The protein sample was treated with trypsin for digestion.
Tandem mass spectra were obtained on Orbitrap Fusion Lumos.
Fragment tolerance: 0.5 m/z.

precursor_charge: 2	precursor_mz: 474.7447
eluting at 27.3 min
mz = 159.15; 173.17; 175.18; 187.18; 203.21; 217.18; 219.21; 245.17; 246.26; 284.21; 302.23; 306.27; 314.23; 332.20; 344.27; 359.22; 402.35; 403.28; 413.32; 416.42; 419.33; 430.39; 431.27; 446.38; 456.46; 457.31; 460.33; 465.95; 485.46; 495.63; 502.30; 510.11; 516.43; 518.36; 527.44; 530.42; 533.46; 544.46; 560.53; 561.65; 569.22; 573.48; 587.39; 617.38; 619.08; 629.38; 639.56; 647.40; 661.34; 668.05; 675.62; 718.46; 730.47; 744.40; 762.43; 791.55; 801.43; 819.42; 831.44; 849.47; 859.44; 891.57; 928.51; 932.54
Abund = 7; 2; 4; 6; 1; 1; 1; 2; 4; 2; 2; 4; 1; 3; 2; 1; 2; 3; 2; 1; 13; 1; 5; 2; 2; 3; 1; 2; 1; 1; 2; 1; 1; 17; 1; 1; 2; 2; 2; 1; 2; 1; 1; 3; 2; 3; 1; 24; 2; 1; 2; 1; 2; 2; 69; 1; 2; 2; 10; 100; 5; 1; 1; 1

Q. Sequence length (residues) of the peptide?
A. A total of 8 residues.

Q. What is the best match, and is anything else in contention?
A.
#1 VSDEVLMR, probability 99%

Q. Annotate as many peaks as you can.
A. y7 at 849.47, y6 at 762.43, y5 at 647.40, y4 at 518.36, y3 at 419.33, y7-18 at 831.44, a2 at 159.15, b2 at 187.18, b4 at 431.27, y2 at 306.27, y1 at 175.18, y5-18 at 629.38, a4 at 403.28, y6-18 at 744.40, b3-18 at 284.21, y3-17 at 402.35

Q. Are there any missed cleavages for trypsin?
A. Zero.

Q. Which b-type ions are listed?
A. b2 and b4.

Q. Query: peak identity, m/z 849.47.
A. The identity of the m/z 849.47 peak is y7: the last 7 residues (SDEVLMR), charge 1+.